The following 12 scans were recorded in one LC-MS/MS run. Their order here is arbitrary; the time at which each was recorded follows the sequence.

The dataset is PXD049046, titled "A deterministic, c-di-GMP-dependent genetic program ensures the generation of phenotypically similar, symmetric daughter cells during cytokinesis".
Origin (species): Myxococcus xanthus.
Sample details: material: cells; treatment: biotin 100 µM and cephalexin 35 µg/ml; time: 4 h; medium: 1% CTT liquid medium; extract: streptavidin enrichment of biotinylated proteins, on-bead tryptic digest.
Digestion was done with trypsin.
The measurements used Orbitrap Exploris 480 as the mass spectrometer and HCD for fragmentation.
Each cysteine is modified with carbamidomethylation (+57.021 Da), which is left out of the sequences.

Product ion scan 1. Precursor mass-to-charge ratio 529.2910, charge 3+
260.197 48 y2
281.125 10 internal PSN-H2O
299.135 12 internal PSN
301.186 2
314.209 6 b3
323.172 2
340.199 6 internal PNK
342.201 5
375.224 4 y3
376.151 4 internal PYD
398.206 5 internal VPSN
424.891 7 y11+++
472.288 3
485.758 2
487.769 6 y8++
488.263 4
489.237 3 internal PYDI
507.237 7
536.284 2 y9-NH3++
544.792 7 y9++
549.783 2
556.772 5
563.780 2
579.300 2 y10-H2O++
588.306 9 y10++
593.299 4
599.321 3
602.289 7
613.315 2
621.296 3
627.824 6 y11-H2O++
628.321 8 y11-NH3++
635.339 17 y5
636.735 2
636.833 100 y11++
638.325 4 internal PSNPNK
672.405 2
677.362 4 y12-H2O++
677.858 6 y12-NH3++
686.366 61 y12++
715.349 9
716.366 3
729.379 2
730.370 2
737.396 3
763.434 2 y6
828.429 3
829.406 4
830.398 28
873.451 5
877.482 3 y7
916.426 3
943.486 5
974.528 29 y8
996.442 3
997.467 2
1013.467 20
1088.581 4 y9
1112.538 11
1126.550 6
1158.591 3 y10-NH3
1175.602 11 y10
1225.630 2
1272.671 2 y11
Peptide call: TIVPSNPNKPYDIK
Posterior probability: 99%
RT: 16.3 min

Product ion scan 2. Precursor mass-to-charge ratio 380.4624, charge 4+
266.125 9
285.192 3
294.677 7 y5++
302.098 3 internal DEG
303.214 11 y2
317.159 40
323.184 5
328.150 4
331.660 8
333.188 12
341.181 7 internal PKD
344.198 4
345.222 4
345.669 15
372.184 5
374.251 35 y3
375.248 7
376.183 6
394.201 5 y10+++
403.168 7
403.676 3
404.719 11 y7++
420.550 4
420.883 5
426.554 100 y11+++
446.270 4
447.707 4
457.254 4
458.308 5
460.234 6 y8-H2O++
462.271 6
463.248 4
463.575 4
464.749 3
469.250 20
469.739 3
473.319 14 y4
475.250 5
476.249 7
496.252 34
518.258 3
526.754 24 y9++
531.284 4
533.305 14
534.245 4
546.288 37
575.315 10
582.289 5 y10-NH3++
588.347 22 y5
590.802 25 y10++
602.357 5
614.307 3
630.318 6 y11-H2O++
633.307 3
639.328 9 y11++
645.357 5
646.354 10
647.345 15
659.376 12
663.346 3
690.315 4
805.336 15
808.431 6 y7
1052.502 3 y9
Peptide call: LKPKDEGYDVAKR
Posterior probability: 99%
RT: 10.6 min

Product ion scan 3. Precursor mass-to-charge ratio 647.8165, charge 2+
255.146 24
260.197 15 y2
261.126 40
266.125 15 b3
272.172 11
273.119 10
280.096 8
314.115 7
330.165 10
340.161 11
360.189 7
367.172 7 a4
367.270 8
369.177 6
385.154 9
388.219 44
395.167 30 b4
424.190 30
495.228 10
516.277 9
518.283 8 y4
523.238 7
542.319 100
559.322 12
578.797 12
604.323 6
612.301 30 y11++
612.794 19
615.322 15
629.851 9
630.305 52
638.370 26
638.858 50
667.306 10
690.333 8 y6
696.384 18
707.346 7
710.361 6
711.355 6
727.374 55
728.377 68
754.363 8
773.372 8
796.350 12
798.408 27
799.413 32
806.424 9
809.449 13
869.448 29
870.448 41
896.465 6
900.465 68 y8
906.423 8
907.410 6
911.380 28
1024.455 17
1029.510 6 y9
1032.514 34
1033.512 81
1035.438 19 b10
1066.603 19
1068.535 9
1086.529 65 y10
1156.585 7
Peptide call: AHGEPLGDEEIK
Posterior probability: 99%
Probably mixed in: M(ox)IYAAPNQPGSK, charge 2, m/z 646.82; its peaks: 261.126 b2; 388.219 y4; 424.190 b3; 495.228 b4; 516.277 y5; 727.374 y7; 798.408 y8; 869.448 y9; 1032.514 y10
RT: 12.6 min

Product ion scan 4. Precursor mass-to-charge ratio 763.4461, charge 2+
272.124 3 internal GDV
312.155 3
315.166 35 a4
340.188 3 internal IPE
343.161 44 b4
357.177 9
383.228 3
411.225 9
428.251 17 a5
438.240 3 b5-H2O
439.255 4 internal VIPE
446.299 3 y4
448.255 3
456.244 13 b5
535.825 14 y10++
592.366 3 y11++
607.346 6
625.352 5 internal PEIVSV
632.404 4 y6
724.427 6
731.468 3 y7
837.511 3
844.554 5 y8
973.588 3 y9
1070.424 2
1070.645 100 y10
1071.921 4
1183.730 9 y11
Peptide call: AGDVIPEIVSVVLSK
Posterior probability: 99%
RT: 43.3 min

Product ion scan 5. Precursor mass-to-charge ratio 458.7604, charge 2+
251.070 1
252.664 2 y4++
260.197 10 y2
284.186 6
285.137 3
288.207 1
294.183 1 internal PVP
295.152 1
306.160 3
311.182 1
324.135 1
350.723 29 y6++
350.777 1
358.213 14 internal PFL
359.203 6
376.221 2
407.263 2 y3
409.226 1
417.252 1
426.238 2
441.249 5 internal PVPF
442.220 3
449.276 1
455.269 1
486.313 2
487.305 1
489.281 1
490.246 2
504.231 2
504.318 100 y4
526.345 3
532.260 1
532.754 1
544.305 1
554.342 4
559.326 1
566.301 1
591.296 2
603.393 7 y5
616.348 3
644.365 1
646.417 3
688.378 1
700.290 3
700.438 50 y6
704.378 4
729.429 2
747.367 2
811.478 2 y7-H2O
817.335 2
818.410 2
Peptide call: SEPVPFLK
Posterior probability: 99%
RT: 22.4 min

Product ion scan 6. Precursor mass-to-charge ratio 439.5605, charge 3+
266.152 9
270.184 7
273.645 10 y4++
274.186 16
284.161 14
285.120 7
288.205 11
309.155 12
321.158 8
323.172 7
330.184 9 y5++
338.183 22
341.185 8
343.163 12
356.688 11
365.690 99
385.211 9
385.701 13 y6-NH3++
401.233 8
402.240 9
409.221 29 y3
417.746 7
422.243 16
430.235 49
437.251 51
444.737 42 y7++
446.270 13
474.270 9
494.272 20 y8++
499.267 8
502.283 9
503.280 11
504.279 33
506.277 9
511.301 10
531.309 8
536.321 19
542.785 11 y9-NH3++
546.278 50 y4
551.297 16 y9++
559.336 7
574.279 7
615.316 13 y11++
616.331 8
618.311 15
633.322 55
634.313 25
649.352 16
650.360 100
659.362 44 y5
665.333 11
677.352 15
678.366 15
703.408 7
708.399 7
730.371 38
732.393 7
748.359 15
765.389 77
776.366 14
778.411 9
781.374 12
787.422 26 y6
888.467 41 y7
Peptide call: SGANVTQLHYAR
Posterior probability: 98%
RT: 13.0 min

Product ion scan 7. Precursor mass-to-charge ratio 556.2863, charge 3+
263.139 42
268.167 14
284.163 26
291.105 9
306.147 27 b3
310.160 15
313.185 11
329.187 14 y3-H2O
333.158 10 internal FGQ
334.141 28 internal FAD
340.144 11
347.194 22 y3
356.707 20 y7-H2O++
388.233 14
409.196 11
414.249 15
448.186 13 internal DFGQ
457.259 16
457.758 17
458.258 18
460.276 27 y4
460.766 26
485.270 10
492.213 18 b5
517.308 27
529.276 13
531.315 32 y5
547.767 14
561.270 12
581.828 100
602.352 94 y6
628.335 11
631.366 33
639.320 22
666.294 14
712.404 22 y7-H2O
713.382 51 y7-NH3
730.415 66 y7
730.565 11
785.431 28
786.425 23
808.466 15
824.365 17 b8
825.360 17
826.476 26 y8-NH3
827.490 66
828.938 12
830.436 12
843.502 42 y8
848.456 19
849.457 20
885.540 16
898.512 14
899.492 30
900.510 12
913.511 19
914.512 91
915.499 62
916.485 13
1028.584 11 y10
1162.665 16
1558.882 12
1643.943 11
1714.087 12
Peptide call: SAFADFGQLQAAIEAK
Posterior probability: 99%
RT: 33.2 min

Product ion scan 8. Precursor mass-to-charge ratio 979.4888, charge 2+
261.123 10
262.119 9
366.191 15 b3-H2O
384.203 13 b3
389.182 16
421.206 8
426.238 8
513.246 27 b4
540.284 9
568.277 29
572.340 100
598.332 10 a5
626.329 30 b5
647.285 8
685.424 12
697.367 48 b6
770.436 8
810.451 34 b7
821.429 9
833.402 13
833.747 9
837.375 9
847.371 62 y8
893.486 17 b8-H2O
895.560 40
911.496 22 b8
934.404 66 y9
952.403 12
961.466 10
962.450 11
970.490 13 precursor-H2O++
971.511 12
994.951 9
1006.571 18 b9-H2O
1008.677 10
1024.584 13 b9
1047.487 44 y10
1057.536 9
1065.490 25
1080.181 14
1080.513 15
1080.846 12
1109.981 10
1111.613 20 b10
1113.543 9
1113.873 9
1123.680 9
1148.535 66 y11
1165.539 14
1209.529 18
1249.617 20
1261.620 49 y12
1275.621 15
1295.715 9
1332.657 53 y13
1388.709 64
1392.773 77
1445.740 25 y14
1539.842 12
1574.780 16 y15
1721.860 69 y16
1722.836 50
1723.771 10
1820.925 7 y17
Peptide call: HVFELALTLSPGSAECAR
Posterior probability: 99%
RT: 30.6 min

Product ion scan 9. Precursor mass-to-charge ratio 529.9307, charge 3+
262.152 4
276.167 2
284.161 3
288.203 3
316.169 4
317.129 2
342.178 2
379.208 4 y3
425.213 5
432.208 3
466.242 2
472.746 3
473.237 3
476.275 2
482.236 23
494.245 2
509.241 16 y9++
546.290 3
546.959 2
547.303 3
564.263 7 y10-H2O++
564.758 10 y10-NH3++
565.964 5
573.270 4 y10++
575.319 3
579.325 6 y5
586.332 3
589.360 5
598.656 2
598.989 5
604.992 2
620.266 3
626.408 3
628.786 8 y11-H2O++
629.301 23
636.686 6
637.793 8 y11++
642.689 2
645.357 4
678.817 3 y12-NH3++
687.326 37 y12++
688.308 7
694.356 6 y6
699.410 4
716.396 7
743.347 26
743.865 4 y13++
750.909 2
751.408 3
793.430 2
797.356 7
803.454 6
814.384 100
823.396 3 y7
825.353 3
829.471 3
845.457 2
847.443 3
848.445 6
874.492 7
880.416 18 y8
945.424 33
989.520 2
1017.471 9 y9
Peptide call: TLVEQHGEDSLGFR
Posterior probability: 99%
Probably mixed in: IMANFGYSR, charge 2, m/z 529.76; its peaks: 262.152 y2; 316.169 b3; 425.213 y3; 482.236 y4; 629.301 y5; 743.347 y6; 814.384 y7; 945.424 y8
RT: 18.1 min

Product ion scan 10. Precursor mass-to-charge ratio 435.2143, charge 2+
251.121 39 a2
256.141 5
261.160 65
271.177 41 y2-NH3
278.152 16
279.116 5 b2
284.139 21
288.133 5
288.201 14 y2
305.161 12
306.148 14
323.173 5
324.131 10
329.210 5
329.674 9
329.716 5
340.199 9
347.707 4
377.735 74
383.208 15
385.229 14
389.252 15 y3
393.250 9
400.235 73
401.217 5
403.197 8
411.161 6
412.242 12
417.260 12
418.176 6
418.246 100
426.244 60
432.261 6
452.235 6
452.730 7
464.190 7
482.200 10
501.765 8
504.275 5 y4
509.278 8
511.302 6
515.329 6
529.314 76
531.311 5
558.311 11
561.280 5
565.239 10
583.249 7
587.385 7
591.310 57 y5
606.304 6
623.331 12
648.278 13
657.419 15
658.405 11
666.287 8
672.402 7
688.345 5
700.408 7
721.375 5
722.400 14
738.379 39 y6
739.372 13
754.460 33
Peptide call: MFSDTLR
Posterior probability: 99%
RT: 16.8 min

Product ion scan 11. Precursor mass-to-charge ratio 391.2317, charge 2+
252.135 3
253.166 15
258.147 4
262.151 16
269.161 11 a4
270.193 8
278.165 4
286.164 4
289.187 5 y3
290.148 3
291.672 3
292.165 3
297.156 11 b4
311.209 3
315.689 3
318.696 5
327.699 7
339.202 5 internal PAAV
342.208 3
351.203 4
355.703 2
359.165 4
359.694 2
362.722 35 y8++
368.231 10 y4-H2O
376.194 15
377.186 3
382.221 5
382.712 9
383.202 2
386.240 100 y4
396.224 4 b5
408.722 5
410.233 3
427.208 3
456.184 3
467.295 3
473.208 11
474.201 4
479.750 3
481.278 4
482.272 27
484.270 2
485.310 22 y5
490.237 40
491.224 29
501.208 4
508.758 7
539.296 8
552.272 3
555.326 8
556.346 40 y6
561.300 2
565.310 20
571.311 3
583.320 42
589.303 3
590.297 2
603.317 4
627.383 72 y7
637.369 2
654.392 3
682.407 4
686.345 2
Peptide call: GPAAVPAAK
Posterior probability: 99%
Probably mixed in: LRPDTVNNSR, charge 3, m/z 391.21; its peaks: 262.151 y2; 270.193 b2; 376.194 y3; 482.272 b4; 490.237 y4; 583.320 b5; 589.303 y5
RT: 9.4 min

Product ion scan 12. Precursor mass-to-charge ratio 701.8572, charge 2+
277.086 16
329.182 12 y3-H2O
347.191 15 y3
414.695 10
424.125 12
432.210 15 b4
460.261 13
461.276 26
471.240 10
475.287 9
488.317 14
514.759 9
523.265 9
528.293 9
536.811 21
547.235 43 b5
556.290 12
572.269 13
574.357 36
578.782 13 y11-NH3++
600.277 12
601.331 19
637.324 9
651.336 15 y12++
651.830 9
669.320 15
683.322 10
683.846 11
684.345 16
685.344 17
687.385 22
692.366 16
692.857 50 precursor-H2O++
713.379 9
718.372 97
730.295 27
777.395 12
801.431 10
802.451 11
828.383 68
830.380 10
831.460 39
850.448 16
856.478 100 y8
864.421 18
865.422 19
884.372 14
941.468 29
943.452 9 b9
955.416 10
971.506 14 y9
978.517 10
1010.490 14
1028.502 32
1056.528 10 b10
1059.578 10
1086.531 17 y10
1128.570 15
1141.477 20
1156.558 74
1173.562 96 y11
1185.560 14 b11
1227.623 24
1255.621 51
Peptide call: TKSDDPGELIEAK
Posterior probability: 99%
RT: 14.6 min